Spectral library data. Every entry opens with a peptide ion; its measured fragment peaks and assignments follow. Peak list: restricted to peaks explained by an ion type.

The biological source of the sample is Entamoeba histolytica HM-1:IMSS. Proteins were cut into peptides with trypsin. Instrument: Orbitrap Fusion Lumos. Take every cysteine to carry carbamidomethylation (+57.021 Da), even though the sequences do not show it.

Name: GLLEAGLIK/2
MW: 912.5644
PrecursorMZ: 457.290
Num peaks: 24
102.05 6 Imm-E
129.10 12 y1-18
130.09 9 y1-17
143.12 100 a2
147.11 19 y1
171.11 28 b2
215.14 12 int. LE-28
242.15 8 int. AGL
243.13 11 int. LE
258.11 5 int. EAG
260.20 14 y2
284.20 6 b3
355.23 4 int. AGLI
371.19 14 int. LEAG
372.24 3 y7^2
373.28 2 y3
395.23 6 b4-18
430.30 9 y4
466.27 2 b5-18
484.28 11 b5
501.34 34 y5
612.37 7 y6-18
630.38 47 y6
743.46 48 y7
How sure: near certain, 99%